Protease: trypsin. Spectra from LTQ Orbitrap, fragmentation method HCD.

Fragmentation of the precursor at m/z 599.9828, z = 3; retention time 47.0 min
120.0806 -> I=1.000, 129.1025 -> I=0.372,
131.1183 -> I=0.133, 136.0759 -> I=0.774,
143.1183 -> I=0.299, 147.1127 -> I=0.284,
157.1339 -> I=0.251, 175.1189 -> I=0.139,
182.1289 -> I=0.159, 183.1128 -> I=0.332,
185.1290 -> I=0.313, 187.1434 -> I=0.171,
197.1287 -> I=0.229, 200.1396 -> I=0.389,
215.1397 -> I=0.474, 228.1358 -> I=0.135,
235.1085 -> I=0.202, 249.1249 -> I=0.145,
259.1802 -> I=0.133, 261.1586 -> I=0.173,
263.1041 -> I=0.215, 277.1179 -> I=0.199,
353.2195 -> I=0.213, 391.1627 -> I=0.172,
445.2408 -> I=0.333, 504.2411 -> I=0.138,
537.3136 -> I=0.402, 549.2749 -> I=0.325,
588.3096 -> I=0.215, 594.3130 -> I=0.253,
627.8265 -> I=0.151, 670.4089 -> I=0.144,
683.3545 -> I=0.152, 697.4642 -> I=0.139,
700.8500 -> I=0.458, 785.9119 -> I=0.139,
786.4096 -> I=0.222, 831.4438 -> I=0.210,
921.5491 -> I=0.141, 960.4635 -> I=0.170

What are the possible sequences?
QVGIFGVHEIC[Carbamidomethyl]LPSGGK (prob. 99%)

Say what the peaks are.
{"y1+ +K": 147.1127, "y3+ +GG": 261.1586, "y5+ +PS": 445.2408, "y8+ +IC[Carbamidomethyl]L": 831.4438, "y9+ +E": 960.4635, "y10++ +H": 549.2749, "y13++ +FGV": 700.8500, "y15++ +GI": 785.9119, "b2+ +QV": 228.1358, "y1-H2O+": 129.1025, "a2+": 200.1396, "p-NH3+++": 594.3130, "immonium F": 120.0806, "y15++ 13C": 786.4096}

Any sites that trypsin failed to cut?
None.

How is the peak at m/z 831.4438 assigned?
The signal at m/z 831.4438 is annotated y8+: the last 8 residues (ICLPSGGK), charge 1+.

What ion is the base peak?
mz=120.0806; ion=immonium F; description=the immonium ion of phenylalanine

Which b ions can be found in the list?
b2.